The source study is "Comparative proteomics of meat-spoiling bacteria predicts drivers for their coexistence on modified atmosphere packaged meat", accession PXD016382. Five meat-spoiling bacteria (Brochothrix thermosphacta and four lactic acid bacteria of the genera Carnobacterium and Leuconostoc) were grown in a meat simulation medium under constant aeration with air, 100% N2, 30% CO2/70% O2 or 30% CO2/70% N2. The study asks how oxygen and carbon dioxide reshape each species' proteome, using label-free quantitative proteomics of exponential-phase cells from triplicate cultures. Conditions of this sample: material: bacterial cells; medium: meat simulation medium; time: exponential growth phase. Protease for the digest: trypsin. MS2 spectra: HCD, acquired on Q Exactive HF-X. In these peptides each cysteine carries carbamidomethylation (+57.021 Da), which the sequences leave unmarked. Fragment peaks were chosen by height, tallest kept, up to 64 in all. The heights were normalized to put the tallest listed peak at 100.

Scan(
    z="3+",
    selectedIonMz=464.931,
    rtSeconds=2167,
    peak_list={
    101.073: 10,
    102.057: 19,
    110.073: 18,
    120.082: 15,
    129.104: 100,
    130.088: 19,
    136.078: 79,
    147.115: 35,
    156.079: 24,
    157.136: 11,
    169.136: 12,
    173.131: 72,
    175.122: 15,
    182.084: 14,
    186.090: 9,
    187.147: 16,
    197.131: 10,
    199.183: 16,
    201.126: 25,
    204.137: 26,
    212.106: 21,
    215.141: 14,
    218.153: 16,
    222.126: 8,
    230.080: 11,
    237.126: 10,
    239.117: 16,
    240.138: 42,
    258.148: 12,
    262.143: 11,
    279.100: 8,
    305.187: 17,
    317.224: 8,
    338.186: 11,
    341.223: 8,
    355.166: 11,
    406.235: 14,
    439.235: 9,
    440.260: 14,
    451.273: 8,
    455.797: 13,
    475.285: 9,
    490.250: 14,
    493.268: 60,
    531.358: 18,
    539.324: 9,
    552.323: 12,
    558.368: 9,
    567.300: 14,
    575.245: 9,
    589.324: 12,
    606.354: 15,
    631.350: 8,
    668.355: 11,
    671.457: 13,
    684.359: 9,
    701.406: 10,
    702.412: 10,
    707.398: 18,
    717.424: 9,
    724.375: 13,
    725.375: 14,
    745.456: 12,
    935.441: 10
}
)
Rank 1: EKTVVETLSTTGK
Probability: 99%
Mods: none | Intensity explained: 36% | Bonds covered: 8 of 12 | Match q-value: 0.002 | Order not fixed by the main ion series: E1-K2, T3-E6
Peak assignments: a1+ = 102.06, y1-H2O+ = 129.10, y1-NH3+ = 130.09, y1+ = 147.12, y2+ = 204.14, b2-H2O+ = 240.14, b2+ = 258.15, y3+ = 305.19, y4+ = 406.24, b4-H2O+ = 440.26, y5+ = 493.27, b5-H2O+ = 539.32, y6-NH3+ = 589.32, y6+ = 606.35, y7+ = 707.40
Likely also present: THTVQVGDTLYR (3+, m/z 463.91): y1+ = 175.12, b2+ = 239.12, y2+ = 338.19, b4+ = 439.24, y3+ = 451.27, y4+ = 552.32, y6+ = 724.38